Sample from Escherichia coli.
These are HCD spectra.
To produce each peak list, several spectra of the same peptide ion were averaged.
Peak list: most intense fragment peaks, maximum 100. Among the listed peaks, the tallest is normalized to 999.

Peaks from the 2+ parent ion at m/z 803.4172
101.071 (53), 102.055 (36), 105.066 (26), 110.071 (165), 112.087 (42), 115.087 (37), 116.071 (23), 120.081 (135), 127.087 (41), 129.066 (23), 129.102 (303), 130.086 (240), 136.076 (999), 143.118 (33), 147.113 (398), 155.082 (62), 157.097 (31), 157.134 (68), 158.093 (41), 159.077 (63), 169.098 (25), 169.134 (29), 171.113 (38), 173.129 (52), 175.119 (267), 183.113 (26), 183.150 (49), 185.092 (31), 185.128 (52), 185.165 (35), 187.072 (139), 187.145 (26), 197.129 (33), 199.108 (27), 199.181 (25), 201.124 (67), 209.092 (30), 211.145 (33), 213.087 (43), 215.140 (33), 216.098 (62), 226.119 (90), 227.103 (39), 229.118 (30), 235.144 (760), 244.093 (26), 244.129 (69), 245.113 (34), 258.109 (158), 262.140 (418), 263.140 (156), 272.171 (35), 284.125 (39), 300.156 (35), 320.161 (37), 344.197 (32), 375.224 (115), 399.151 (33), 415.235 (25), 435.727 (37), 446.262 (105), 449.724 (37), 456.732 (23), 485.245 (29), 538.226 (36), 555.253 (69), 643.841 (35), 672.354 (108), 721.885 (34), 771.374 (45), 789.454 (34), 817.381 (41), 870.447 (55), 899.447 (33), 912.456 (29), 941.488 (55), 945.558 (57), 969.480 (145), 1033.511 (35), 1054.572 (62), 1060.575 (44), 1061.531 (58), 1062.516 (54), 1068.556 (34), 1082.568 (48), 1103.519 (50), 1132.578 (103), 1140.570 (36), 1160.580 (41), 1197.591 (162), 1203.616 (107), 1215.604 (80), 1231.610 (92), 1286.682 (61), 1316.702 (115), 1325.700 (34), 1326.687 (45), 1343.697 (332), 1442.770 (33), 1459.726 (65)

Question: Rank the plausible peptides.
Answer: YVGPEDRPFVALDK
How sure: confident, 99%
Other possibilities: n/a

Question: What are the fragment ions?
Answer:
102.055	imm E
112.087	imm R-NH3
120.081	imm F
127.087	int. GP-CO
129.102	y1-H2O
130.086	y1-NH3
136.076	imm Y
143.118	int. VA-CO
147.113	y1
155.082	int. GP
157.097	int. VG
157.134	int. AL-CO
171.113	int. VA
185.128	int. AL
199.108	int. PE-CO
201.124	int. LD-CO
209.092	int. PE-H2O
227.103	int. PE
229.118	int. LD
235.144	a2
244.129	y2-H2O
245.113	y2-NH3
262.140	y2
263.140	b2
284.125	int. GPE
300.156	int. ALD
320.161	b3
344.197	int. PFV
375.224	y3
399.151	int. GPED
415.235	int. PFVA
446.262	y4
643.841	y11²⁺
672.354	y12²⁺
721.885	y13²⁺
789.454	y7
817.381	b7
945.558	y8
1060.575	y9
1132.578	a10
1160.580	b10
1203.616	a11
1231.610	b11
1286.682	y11
1325.700	y12-H2O
1326.687	b12-H2O
1343.697	y12
1442.770	y13
1459.726	b13

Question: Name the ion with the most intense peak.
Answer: The ion observed at m/z 136.076 is imm Y. It represents the immonium ion of tyrosine.